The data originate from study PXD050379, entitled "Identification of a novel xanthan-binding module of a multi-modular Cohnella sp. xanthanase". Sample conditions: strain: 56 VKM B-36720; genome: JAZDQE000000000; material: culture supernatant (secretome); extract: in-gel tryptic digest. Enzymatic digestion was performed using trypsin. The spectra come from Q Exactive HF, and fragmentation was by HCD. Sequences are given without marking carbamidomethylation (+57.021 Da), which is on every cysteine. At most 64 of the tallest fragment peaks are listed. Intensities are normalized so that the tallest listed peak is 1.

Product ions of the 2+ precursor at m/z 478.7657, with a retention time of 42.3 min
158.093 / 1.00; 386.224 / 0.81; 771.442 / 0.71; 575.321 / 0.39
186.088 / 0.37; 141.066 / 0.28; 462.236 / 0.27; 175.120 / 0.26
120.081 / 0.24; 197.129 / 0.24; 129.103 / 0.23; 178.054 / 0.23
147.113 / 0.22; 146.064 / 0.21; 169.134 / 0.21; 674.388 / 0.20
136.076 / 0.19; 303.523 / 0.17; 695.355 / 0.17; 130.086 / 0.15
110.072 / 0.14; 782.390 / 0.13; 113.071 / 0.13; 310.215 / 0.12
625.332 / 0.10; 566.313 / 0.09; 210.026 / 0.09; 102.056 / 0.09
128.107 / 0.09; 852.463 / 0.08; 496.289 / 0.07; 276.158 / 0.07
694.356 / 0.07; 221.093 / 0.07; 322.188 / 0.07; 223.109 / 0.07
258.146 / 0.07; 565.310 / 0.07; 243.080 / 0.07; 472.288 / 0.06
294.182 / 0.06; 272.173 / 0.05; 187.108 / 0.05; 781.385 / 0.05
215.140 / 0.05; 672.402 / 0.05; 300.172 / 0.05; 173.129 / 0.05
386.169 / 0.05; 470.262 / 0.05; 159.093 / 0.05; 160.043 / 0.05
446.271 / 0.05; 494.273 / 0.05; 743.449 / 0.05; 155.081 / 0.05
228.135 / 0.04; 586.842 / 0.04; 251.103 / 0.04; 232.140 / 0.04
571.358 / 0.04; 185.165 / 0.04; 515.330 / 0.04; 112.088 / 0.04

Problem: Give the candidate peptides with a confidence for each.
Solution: NAPVIWEK (confidence 0.99)

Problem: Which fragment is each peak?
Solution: 102.06 (imm. E), 129.10 (y1-H2O), 130.09 (y1-NH3), 147.11 (y1), 158.09 (a2), 159.09 (imm. W), 169.13 (internal PV-CO), 186.09 (b2), 197.13 (internal PV), 258.15 (y2-H2O), 276.16 (y2), 300.17 (internal IW), 310.22 (internal PVI), 386.22 (y6^2+), 462.24 (y3), 575.32 (y4), 625.33 (internal PVIWE), 674.39 (y5), 771.44 (y6)

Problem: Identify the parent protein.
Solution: Uronate isomerase (uxaC, A0ABT6TUR9, Cohnella hashimotonis), residues 124 to 131.